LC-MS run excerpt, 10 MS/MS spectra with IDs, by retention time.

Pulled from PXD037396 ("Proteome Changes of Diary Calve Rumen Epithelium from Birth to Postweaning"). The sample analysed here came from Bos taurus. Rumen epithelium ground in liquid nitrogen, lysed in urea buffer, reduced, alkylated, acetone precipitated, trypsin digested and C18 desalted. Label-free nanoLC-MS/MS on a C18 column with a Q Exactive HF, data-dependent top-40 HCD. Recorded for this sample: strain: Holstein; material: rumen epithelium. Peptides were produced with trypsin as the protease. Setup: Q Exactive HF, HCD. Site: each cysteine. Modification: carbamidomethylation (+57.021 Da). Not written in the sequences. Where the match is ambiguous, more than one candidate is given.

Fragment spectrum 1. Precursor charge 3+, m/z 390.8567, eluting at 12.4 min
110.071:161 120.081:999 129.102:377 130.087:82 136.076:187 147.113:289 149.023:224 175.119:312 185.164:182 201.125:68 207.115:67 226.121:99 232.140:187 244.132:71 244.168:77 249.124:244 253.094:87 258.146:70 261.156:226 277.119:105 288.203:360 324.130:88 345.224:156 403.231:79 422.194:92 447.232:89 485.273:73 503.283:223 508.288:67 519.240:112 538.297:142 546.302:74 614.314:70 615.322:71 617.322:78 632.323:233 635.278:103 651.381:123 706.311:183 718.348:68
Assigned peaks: 110.071 [immonium H]; 175.119 [y(1)+]; 185.164 [a(2)+]; 422.194 [y(7)++]; 447.232 [b(4)-H2O+]; 635.278 [y(5)+]; 706.311 [y(6)+]
Top hit: VLDHAMEAER 90%
Mods: none | Elemental formula: C48H79N15O17S | Monoisotopic mass: 1169.5499 Da | Matched intensity: 17% | Protein's organism: Bos taurus

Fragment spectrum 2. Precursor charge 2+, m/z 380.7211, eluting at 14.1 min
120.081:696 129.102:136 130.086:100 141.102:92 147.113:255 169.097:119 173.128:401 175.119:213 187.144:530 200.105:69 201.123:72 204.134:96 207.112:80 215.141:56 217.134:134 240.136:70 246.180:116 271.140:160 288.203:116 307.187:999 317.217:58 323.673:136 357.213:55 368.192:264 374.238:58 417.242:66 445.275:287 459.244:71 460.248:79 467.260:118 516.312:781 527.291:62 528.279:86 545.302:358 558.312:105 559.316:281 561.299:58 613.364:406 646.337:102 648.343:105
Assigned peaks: 120.081 [immonium F]; 129.102 [y(1)-H2O+]; 130.086 [y(1)-NH3+]; 141.102 [int PA-CO]; 147.113 [y(1)+]; 169.097 [int PA]; 217.134 [a(2)+]; 246.180 [y(2)+]; 271.140 [int AAQ]; 307.187 [y(6)++]; 357.213 [y(3)-NH3+]; 368.192 [int PAAQ]; 374.238 [y(3)+]; 445.275 [y(4)+]; 467.260 [int PAAQV]; 516.312 [y(5)+]; 613.364 [y(6)+]
Top hit: FPAAQVK 99%
Mods: none | Elemental formula: C36H57N9O9 | Monoisotopic mass: 759.4279 Da | Matched intensity: 59% | Protein's organism: Bos taurus

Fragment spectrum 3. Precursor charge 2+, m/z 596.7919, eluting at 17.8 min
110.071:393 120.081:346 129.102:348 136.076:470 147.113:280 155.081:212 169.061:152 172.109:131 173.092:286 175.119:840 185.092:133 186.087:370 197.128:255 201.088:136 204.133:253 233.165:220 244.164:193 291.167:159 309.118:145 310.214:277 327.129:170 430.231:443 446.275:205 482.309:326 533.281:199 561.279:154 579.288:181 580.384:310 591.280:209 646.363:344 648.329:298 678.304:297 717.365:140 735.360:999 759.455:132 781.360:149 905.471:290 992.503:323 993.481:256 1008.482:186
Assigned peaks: 173.092 [a(2)+]; 175.119 [y(1)+]; 201.088 [b(2)+]; 327.129 [b(4)-H2O+]; 446.275 [y(4)+]; 648.329 [y(6)+]; 717.365 [y(7)-H2O+]; 735.360 [y(7)+]; 905.471 [y(9)+]; 992.503 [y(10)+]
Top hit: EASGLSSDSLAR 99%
Mods: none | Elemental formula: C47H81N15O21 | Monoisotopic mass: 1191.5731 Da | Matched intensity: 33% | Protein's organism: Bos taurus

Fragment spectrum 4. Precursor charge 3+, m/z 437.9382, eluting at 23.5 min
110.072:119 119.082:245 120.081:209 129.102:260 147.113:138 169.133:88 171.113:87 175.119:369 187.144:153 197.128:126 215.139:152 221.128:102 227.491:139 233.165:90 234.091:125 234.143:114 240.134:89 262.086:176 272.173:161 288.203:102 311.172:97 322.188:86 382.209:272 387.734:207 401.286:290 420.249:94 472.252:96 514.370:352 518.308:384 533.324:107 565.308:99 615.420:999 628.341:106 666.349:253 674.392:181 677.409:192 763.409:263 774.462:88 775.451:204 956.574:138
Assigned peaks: 129.102 [y(1)-H2O+]; 147.113 [y(1)+]; 234.143 [y(2)+]; 420.249 [y(4)+]; 533.324 [y(5)+]; 956.574 [y(10)+]
Top hit: VQKPGIGVISVSK 90%
Mods: none | Elemental formula: C59H106N16O17 | Monoisotopic mass: 1310.7922 Da | Matched intensity: 11% | Protein's organism: Bos taurus

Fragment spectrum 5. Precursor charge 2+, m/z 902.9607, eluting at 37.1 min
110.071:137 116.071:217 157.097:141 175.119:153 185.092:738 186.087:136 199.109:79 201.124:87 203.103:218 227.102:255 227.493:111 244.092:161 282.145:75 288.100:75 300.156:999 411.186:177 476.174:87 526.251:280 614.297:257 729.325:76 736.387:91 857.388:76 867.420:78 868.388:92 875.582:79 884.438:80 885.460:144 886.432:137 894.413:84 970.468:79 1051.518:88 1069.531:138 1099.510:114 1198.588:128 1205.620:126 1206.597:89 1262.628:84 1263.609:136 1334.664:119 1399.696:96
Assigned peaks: 116.071 [y(1)+]; 185.092 [y(2)-H2O+]; 186.087 [int QG]; 199.109 [int PE-CO]; 203.103 [y(2)+]; 227.102 [int PE]; 244.092 [int QD]; 282.145 [y(3)-H2O+]; 300.156 [y(3)+]; 411.186 [y(4)-H2O+]; 526.251 [y(5)+]; 736.387 [y(7)+]; 867.420 [b(8)-NH3+]; 884.438 [b(8)+]; 1051.518 [b(11)-H2O+]; 1069.531 [b(11)+]; 1262.628 [b(13)-NH3+]
Top hit: LLTQDQGQGGAPLPEPSP 90%
Mods: none | Elemental formula: C78H125N21O28 | Monoisotopic mass: 1803.9003 Da | Matched intensity: 60% | Protein's organism: Bos taurus

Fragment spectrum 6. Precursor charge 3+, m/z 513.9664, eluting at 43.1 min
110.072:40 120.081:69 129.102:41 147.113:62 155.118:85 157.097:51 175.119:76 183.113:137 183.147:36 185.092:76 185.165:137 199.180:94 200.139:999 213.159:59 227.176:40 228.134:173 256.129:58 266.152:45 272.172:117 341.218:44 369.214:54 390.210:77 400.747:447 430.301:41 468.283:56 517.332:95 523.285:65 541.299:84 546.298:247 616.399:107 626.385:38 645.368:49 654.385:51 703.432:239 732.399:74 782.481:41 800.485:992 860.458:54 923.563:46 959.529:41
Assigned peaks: 175.119 [y(1)+]; 185.165 [a(2)+]; 213.159 [b(2)+]; 390.210 [y(4)+]; 468.283 [b(5)+]; 546.298 [y(6)+]; 645.368 [y(7)+]; 732.399 [y(8)+]; 860.458 [y(9)+]; 959.529 [y(10)+]
Top hit: VLPSAIVQSVGVSAGR 99%
Mods: none | Elemental formula: C67H118N20O21 | Monoisotopic mass: 1538.8780 Da | Matched intensity: 16% | Protein's organism: Bos taurus
Looks chimeric with: NLPSVSGLLK/2 at m/z 514.31, with 147.113 [y(1)+]; 228.134 [b(2)+]; 430.301 [y(4)+]; 517.332 [y(5)+]; 616.399 [y(6)+]; 703.432 [y(7)+]; 800.485 [y(8)+]

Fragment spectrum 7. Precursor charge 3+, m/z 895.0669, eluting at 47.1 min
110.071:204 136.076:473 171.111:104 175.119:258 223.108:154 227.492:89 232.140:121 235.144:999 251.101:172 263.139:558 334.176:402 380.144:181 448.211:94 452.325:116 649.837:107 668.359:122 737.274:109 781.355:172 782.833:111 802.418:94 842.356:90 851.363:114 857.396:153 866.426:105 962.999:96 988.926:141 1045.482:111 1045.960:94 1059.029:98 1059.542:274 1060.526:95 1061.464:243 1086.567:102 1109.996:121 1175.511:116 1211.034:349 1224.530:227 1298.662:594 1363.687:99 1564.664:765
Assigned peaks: 110.071 [immonium H]; 136.076 [immonium Y]; 171.111 [int VA]; 175.119 [y(1)+]; 235.144 [a(2)+]; 263.139 [b(2)+]; 334.176 [b(3)+]; 448.211 [y(4)+]; 737.274 [y(6)+]; 782.833 [y(14)++]; 842.356 [y(15)-H2O++]; 851.363 [y(15)++]; 988.926 [y(18)++]; 1045.482 [y(19)++]; 1061.464 [y(9)+]; 1109.996 [y(20)++]; 1175.511 [y(21)++]; 1211.034 [y(22)++]; 1224.530 [y(10)+]; 1564.664 [y(14)+]
Top hit: YVAMELGFAHPGADYPNICEGTDR 99%
Mods: only the fixed ones | Elemental formula: C117H171N31O38S2 | Monoisotopic mass: 2682.1843 Da | Matched intensity: 65% | Protein's organism: Bos taurus

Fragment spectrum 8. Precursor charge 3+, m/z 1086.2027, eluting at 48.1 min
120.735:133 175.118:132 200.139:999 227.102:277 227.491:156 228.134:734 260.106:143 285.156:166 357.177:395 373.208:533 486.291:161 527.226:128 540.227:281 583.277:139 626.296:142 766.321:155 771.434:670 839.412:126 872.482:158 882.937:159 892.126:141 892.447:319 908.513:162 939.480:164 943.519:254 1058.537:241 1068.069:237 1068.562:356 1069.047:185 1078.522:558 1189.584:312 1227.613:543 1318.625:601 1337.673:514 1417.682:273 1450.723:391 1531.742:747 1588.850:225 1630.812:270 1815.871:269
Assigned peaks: 200.139 [a(2)+]; 228.134 [b(2)+]; 357.177 [b(3)+]; 373.208 [y(3)+]; 486.291 [y(4)+]; 540.227 [int PPESE]; 583.277 [b(5)+]; 1068.069 [y(19)++]; 1068.562 [y(19)++ iso1]; 1227.613 [y(11)+]; 1337.673 [y(24)++]; 1450.723 [y(26)++]
Top hit: NIEPEPPESEPPTKLEELPEDEASLLPEK 90%
Mods: none | Elemental formula: C143H226N32O54 | Monoisotopic mass: 3255.5922 Da | Matched intensity: 42% | Protein's organism: Bos taurus

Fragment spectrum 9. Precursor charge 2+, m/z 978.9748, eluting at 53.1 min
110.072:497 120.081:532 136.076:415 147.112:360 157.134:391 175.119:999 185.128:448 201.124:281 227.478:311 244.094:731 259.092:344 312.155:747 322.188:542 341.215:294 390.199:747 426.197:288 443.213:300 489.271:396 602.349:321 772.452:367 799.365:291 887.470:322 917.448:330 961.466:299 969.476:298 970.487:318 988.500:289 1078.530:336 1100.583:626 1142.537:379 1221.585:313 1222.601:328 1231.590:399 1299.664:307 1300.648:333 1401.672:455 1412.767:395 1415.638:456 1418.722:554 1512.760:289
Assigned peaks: 120.081 [immonium F]; 147.112 [y(1)+]; 157.134 [a(2)+]; 185.128 [b(2)+]; 443.213 [b(4)+]; 799.365 [y(7)+]; 1142.537 [y(10)+]
Top hit: ALEEVCIETIEAGFM(+15.99)TK 90%
Mods: oxidation on M15 | Elemental formula: C84H137N19O30S2 | Monoisotopic mass: 1955.9220 Da | Matched intensity: 16% | Protein's organism: Bos taurus

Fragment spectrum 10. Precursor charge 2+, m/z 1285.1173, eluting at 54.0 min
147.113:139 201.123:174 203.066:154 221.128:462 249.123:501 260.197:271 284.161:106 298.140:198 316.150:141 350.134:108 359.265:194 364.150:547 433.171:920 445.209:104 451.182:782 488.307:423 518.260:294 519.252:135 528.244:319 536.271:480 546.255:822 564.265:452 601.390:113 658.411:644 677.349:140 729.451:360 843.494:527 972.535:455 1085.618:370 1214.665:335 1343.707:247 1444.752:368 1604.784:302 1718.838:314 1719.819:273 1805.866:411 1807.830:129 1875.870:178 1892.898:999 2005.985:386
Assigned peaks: 147.113 [y(1)+]; 201.123 [int SI]; 203.066 [int DS]; 221.128 [a(2)+]; 249.123 [b(2)+]; 260.197 [y(2)+]; 298.140 [int DSI-H2O]; 316.150 [int DSI]; 350.134 [int FDS]; 359.265 [y(3)+]; 364.150 [b(3)+]; 433.171 [b(4)-H2O+]; 451.182 [b(4)+]; 488.307 [y(4)+]; 536.271 [a(5)+]; 546.255 [b(5)-H2O+]; 564.265 [b(5)+]; 601.390 [y(5)+]; 658.411 [y(6)+]; 677.349 [b(6)+]; 729.451 [y(7)+]; 843.494 [y(8)+]; 972.535 [y(9)+]; 1085.618 [y(10)+]; 1214.665 [y(11)+]; 1343.707 [y(12)+]; 1444.752 [y(13)+]; 1604.784 [y(14)+]; 1718.838 [y(15)+]; 1805.866 [y(16)+]; 1875.870 [y(17)-NH3+]; 1892.898 [y(17)+]; 2005.985 [y(18)+]
Top hit: TFDSIISSNCTEELENAGIEVLK 99%
Mods: only the fixed ones | Elemental formula: C109H177N27O42S | Monoisotopic mass: 2568.2265 Da | Matched intensity: 90% | Protein's organism: Bos taurus